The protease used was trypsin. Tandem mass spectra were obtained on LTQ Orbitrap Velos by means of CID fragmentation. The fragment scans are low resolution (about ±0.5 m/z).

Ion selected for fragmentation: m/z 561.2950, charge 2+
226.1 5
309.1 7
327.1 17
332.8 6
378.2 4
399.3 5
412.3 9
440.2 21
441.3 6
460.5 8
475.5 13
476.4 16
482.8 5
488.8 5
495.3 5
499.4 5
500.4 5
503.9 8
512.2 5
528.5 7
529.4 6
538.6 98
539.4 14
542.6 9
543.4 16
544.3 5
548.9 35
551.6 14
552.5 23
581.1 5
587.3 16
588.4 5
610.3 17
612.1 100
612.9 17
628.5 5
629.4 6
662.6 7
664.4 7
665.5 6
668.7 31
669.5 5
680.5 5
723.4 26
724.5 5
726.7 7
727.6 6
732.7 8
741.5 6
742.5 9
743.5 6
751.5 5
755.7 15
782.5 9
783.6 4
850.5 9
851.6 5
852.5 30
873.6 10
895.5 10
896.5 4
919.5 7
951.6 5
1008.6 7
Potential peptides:
* LGVEIDNAYK [90%]
Modifications: none | Calculated monoisotopic mass: 1120.5764 Da | Precursor error: -0.9 ppm | Matched intensity: 18% | Bonds covered: 7 of 9 | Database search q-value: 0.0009 | Measured neutral mass: 1120.575 Da
Peak identities:
| m/z | ion |
|---|---|
| 399.3 | b4 |
| 476.4 | y8++ |
| 495.3 | y4 |
| 512.2 | b5 |
| 552.5 | precursor-H2O++ |
| 610.3 | y5 |
| 723.4 | y6 |
| 741.5 | b7 |
| 852.5 | y7 |
| 951.6 | y8 |
| 1008.6 | y9 |